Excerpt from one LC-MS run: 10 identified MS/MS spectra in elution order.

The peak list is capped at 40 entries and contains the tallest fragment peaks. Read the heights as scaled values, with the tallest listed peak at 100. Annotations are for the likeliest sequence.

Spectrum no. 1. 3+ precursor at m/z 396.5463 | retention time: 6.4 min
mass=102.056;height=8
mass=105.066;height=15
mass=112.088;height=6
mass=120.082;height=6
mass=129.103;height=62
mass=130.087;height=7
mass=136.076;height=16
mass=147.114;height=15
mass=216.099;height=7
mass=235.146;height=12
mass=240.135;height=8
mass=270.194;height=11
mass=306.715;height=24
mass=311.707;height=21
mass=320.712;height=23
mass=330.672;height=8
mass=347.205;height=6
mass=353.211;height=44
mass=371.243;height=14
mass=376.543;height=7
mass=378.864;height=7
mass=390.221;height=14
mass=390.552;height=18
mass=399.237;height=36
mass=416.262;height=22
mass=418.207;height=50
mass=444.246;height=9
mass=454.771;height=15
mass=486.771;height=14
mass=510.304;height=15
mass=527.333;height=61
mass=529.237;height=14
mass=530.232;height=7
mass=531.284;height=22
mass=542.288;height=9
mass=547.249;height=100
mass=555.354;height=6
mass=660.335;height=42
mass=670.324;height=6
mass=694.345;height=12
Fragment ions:
y1 +K 147.11
y5 555.35
y8^2 +NM[Oxidation]R 486.77
b2 +SQ 216.10
y1-18 129.10
y1-17 130.09
y8-64^2 454.77
y9-17^2 542.29
imm(R-17) 112.09
Call: SQNM[Oxidation]RPPTLK (confidence 90%)
Source protein: Stage V sporulation protein AC (DEACI_2549, A0A8S0VXN3)
Taxon: Acididesulfobacillus acetoxydans
Probably co-isolated: RLEKLENRE, 3+, precursor 396.22. Ions: b2 270.19, b3 399.24, y3 418.21, b4 527.33, y4 547.25, y5 660.34

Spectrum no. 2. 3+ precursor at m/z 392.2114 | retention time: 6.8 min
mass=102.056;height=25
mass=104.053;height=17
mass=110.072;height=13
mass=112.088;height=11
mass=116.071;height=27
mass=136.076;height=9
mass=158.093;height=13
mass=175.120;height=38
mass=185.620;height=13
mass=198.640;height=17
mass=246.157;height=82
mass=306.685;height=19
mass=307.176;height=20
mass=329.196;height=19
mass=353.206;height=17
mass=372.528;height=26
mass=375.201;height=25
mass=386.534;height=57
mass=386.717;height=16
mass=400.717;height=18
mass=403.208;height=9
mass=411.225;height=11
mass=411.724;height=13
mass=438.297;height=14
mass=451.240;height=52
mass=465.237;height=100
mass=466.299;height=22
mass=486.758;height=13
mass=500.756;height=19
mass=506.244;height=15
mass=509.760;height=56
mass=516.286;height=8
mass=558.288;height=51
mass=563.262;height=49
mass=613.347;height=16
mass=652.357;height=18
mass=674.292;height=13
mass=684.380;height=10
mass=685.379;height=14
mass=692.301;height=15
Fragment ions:
y1 +R 175.12
y2 +A 246.16
y3 +E 375.20
y4 +M 506.24
y5 +G 563.26
y6 +E 692.30
y9^2 +GRI 509.76
b3^2 +RGR 185.62
b5^2 +IE 306.69
b7^2 +GM 400.72
b8^2 +E 465.24
b9^2 +A 500.76
y1-17 158.09
y6-18 674.29
b3-17 353.21
b6-17 652.36
p-17^3 386.53
imm(E) 102.06
imm(M) 104.05
imm(R-17) 112.09
Call: RGRIEGMEAR (confidence 99%)
Source protein: Elongation factor G (fusA, A0A8S0W1Y7)
Taxon: Acididesulfobacillus acetoxydans

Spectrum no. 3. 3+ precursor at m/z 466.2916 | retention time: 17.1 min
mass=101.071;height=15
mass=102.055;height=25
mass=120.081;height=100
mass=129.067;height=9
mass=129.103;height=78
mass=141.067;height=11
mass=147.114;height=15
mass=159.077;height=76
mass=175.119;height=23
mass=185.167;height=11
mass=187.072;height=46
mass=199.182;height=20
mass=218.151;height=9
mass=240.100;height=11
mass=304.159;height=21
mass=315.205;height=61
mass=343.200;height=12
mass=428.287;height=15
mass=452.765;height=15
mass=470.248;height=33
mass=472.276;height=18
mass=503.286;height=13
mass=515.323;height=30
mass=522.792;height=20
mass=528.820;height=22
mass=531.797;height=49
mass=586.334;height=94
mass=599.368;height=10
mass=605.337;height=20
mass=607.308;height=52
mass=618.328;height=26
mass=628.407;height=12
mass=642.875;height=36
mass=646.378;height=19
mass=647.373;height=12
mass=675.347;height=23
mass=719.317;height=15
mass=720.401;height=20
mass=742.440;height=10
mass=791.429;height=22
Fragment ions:
y1 +K 147.11
y2 +A 218.15
y3 +P 315.21
y4 +I 428.29
y5 +S 515.32
y6 +I 628.41
y11^2 599.37
y1-18 129.10
Call: AKDKVLNISIPAK (confidence 90%)
Source protein: Glycoside hydrolase superfamily (DEACI_0510, A0A8S0XAI4)
Taxon: Acididesulfobacillus acetoxydans

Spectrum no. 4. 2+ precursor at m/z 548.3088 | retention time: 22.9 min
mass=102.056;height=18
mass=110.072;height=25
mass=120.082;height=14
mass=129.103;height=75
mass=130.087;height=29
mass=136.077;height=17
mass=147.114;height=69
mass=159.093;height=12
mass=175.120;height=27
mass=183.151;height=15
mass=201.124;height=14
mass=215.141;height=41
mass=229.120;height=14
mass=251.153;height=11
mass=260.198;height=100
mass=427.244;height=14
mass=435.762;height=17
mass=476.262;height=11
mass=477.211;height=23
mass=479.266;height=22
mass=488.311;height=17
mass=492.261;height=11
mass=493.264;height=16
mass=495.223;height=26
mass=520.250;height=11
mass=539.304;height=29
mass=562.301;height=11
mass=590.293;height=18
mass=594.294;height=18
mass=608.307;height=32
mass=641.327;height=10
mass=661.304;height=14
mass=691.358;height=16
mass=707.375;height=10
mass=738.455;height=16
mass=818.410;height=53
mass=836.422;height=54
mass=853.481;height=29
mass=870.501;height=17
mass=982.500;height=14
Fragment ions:
y1 +K 147.11
y2 +L 260.20
y4 +LD 488.31
y6 +HI 738.46
y7 +D 853.48
y7^2 427.24
b4 495.22
b5 +I 608.31
b7 +LD 836.42
y1-18 129.10
y1-17 130.09
b4-18 477.21
b5-18 590.29
b7-18 818.41
a1 102.06
a2 215.14
p-18^2 539.30
int. ID-28 201.12
int. ID 229.12
int. HI 251.15
int. IDHI 479.27
imm(H) 110.07
Call: EIDHILDLK (confidence 99%)
Source protein: Ribosome-recycling factor (frr, A0A8S0WHA8)
Taxon: Acididesulfobacillus acetoxydans

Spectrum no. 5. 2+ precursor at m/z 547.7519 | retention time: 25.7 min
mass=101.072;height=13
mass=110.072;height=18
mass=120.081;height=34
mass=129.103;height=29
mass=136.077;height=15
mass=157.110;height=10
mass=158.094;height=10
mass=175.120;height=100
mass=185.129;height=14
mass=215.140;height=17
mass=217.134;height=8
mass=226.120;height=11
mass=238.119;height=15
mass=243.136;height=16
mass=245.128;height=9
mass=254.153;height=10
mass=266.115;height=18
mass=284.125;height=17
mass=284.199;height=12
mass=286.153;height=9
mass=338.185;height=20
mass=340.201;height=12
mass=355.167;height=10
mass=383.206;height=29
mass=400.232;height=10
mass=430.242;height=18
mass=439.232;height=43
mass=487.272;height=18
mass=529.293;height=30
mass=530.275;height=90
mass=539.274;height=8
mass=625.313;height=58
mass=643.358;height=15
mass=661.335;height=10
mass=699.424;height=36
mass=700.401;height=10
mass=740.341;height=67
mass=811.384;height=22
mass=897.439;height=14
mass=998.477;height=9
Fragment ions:
y1 +R 175.12
y2 +Y 338.19
y3 +T 439.23
y4 +W 625.31
y5 +D 740.34
y6 +A 811.38
b3 +[Gln->pyro-Glu]-QTA 284.13
b4 +A 355.17
y1-18 157.11
y1-17 158.09
b3-18 266.12
imm(Q) 101.07
imm(Y) 136.08
Call: [Gln->pyro-Glu]-QTAADWTYR (confidence 99%)
Source protein: Cytochrome-c3 hydrogenase, gamma subunit (DEACI_4026, A0A8S0VYM7)
Taxon: Acididesulfobacillus acetoxydans

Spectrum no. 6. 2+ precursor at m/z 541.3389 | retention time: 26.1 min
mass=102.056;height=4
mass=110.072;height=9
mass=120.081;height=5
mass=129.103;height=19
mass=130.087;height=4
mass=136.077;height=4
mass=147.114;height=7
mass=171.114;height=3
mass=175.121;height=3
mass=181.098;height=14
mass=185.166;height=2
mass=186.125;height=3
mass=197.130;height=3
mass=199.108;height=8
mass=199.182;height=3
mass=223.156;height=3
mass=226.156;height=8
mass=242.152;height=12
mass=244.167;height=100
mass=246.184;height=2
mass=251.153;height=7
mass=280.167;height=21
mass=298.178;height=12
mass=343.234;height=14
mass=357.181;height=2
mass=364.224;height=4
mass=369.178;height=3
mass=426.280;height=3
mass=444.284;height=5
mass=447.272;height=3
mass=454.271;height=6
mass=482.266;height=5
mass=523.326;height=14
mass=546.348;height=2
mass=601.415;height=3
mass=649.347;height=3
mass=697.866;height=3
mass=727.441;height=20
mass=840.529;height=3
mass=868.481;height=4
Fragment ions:
y1 +K 147.11
y2 +V 246.18
y7 727.44
y7^2 364.22
y8 +L 840.53
b3 +AGI 242.15
y1-18 129.10
y1-17 130.09
Call: AGILPGDVIVK (confidence 90%)
Source protein: C-terminal-processing peptidase S41A (DEACI_0327, A0A8S0X320)
Taxon: Acididesulfobacillus acetoxydans

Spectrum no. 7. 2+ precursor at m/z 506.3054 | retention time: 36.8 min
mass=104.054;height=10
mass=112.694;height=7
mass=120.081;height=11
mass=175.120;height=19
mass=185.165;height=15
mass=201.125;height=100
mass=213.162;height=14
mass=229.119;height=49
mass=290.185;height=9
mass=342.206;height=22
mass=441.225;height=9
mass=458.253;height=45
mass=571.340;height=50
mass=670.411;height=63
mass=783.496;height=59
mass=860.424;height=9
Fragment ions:
y1 +R 175.12
y3 +PW 458.25
y4 +I 571.34
y5 +V 670.41
y6 +L 783.50
b2 +DI 229.12
b3 +L 342.21
y3-17 441.23
a2 201.13
int. LV-28 185.17
int. LV 213.16
Call: DILVIPWR (confidence 99%)
Source protein: Sporulation protein, YlmC/YmxH family (DEACI_0971, A0A8S0XCJ3)
Taxon: Acididesulfobacillus acetoxydans

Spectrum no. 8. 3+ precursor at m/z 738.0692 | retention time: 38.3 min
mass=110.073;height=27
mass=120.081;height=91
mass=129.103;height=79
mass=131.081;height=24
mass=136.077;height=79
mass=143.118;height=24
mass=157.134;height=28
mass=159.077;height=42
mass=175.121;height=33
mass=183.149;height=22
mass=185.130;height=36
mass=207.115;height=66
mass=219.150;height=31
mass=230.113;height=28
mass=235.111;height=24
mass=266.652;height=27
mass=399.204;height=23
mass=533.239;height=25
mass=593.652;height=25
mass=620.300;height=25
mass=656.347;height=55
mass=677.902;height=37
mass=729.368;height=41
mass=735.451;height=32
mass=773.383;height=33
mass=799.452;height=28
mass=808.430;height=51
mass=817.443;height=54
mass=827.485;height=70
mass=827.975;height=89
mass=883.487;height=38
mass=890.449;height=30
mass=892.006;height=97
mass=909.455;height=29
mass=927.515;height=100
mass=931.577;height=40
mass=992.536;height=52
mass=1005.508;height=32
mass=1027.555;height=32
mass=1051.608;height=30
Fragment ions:
y1 +R 175.12
y12^2 677.90
y15^2 +GLE 827.49
y16^2 +E 892.01
y17^2 +A 927.52
y19^2 +AE 1027.56
b2 +SA 159.08
b3 +A 230.11
y16-17^2 883.49
a2 131.08
Call: SAAEAEGLENLRQAVLGTLNR (confidence 90%)
Source protein: Ferredoxin (DEACI_1551, A0A8S0W3F2)
Taxon: Acididesulfobacillus acetoxydans

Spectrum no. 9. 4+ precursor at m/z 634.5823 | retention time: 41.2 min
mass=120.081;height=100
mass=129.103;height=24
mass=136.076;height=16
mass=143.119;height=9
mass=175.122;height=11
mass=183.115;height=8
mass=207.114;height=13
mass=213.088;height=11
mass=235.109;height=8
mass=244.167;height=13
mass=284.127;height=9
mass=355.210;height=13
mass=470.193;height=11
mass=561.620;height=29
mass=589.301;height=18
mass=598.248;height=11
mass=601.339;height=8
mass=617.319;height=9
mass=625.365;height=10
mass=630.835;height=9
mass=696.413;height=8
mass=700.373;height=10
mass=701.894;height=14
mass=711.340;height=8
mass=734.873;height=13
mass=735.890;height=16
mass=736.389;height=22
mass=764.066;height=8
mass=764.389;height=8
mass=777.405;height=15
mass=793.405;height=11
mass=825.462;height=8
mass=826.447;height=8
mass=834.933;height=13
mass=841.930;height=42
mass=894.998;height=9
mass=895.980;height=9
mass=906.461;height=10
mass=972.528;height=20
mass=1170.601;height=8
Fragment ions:
y3 +HAK 355.21
y7 696.41
y8 +E 825.46
y9 +F 972.53
y13^2 700.37
y14^2 +A 735.89
y15^2 +D 793.41
y16^2 +P 841.93
y16^3 561.62
b2 +YA 235.11
y1-18 129.10
y17-18^2 906.46
b6-18 589.30
a2 207.11
int. PD 213.09
int. PDA 284.13
int. PDAAD 470.19
int. PDAADQ 598.25
imm(F) 120.08
imm(Y) 136.08
y14^2 isotope 736.39
Call: YASLATVFPDAADQLFEAAAKHAK (confidence 90%)
Source protein: Pyruvate:ferredoxin oxidoreductase (DEACI_1060, A0A8S0XVN2)
Taxon: Acididesulfobacillus acetoxydans

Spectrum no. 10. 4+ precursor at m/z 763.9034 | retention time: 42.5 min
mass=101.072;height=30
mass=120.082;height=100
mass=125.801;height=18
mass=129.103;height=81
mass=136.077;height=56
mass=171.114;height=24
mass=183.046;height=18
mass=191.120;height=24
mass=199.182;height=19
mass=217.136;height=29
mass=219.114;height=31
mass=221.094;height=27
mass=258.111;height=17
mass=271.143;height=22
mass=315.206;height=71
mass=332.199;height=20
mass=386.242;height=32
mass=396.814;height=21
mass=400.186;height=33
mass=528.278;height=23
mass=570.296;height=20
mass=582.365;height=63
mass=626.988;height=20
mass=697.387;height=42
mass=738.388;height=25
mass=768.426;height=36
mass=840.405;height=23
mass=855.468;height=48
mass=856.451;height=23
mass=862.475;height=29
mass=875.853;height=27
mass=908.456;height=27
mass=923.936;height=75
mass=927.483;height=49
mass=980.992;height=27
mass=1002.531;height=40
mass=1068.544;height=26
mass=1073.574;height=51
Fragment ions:
y3 +PAK 315.21
y4 +A 386.24
y6 +PV 582.37
y7 +D 697.39
y8 +A 768.43
y9 +S 855.47
y10 +F 1002.53
y11 +A 1073.57
b3 +AAQ 271.14
b4 +E 400.19
b11 1068.54
y1-18 129.10
y11-18^2 528.28
int. GL 171.11
int. AF-28 191.12
int. AF 219.11
int. QE 258.11
imm(Q) 101.07
imm(F) 120.08
Call: AAQEVGVQGLDPFLEGPTAVAFSADPVAPAK (confidence 90%)
Source protein: Large ribosomal subunit protein uL10 (rplJ, A0A8S0WWA0)
Taxon: Acididesulfobacillus acetoxydans

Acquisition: Material from Acididesulfobacillus acetoxydans was analysed. Sample conditions: strain: DSM 29876; material: cells; medium: anoxic basal medium with glycerol and yeast extract; time: mid-exponential phase; treatment: nitrate as electron acceptor (20 mM nitrate). The protease used was trypsin. Mass spectrometer Orbitrap Exploris 480, fragmentation HCD.